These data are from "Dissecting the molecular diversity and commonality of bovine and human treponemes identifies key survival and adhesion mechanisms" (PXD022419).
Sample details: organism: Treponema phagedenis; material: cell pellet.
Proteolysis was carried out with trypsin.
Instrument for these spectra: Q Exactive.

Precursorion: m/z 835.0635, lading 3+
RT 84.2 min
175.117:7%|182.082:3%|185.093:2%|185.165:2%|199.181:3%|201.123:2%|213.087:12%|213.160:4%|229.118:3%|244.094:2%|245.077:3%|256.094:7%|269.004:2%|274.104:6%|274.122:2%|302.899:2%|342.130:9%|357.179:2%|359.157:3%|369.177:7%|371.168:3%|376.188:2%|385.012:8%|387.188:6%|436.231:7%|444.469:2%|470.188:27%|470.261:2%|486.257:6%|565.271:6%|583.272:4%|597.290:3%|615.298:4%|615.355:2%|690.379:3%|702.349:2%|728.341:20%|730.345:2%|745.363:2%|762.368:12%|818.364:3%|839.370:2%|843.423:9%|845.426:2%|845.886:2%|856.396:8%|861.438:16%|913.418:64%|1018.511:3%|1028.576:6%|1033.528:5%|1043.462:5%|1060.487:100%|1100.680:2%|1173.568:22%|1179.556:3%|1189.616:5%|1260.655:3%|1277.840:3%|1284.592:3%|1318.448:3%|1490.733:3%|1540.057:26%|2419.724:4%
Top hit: N(deam)GTLVEFVPDEQIFGQYEFNR [98%]
Elemental formula: C114H163N27O37
Calculated monoisotopic mass: 2502.1703 Da
Mass error: -0.7 ppm
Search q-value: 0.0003
Order taken from the database: N1-T3, P9-Q12, F19-N20
Fragment matches: 175.12 [y1], 436.23 [y3], 565.27 [y4], 728.34 [y5], 856.40 [y6], 913.42 [y7], 1060.49 [y8], 1173.57 [y9], 274.10 [b3], 387.19 [b4], 486.26 [b5], 615.30 [b6], 762.37 [b7], 861.44 [b8], 839.37 [y6-NH3], 1043.46 [y8-NH3], 1284.59 [y10-NH3], 256.09 [b3-H2O], 369.18 [b4-H2O], 597.29 [b6-H2O], 843.42 [b8-H2O], 185.09 [internal PD-CO], 185.17 [internal LV-CO], 201.12 [internal VE-CO], 213.09 [internal PD], 213.16 [internal LV], 229.12 [internal VE], 245.08 [internal DE], 342.13 [internal PDE], 376.19 [internal VEF], 470.19 [internal PDEQ], 583.27 [internal PDEQI], 730.35 [internal PDEQIF]